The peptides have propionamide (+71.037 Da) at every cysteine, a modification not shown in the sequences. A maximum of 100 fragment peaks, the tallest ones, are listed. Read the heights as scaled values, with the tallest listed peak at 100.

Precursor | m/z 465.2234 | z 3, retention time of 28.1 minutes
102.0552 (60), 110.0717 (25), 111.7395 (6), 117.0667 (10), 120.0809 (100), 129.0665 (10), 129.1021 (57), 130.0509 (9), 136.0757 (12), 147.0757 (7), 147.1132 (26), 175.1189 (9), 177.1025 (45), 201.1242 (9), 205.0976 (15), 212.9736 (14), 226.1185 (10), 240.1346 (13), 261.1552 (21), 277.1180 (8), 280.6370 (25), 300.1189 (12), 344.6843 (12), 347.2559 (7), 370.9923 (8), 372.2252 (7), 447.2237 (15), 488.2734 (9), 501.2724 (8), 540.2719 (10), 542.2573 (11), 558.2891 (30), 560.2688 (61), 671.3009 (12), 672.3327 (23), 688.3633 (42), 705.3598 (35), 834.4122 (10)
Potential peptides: {"KGSVEGFEPSDNK": 0.99}
Calculated monoisotopic mass: 1392.6521 Da | Intensity explained: 66% | Species: Bos taurus | Residues the ladder does not order: K1-V4, P9-D11
Assigned peaks:
120.0809: immonium F
560.2688: y5
102.0552: immonium E
129.1021: y1-H2O
177.1025: int GF-CO
705.3598: b7
558.2891: b6
147.1132: y1
280.6370: y5++
261.1552: y2
205.0976: int GF
671.3009: y6-H2O
300.1189: int PSD
542.2573: y5-H2O
277.1180: int FE
501.2724: b5
372.2252: b4

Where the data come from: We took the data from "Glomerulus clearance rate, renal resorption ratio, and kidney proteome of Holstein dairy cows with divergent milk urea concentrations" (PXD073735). Derived from Bos taurus. Conditions of this sample: strain: German Holstein; material: kidney cortex and medulla; medium: total mixed ration, 15% crude protein. For digestion, trypsin was used. Data acquired on Q Exactive HF.